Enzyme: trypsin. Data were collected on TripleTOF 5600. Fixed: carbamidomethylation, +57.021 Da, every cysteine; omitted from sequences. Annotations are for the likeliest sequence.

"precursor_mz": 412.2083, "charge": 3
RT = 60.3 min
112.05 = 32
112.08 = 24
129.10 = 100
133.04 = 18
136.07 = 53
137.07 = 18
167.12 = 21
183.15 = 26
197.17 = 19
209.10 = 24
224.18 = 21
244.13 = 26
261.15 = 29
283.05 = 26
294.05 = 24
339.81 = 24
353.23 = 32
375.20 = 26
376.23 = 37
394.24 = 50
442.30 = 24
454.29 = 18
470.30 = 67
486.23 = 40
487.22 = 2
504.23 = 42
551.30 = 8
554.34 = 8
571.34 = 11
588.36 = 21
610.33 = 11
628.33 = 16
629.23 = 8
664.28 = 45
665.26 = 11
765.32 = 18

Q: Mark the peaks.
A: 261.15: y2, 375.20: y3, 504.23: y4, 664.28: y5, 765.32: y6, 470.30: b4, 571.34: b5, 129.10: y1-H2O, 244.13: y2-NH3, 486.23: y4-H2O, 487.22: y4-NH3, 224.18: b2-H2O, 442.30: a4

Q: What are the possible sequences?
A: KIEVTCENNK, probability 99%

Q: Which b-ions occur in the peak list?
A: b4 and b5.

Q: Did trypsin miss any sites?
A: The number of missed sites is 1: after K1.

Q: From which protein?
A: Clathrin light chain 2 (CLC2, O04209), residues 130 to 139; number of other genes with the same peptide: 1.

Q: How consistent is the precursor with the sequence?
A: We calculate m/z 412.2081, so the error is +0.6 ppm.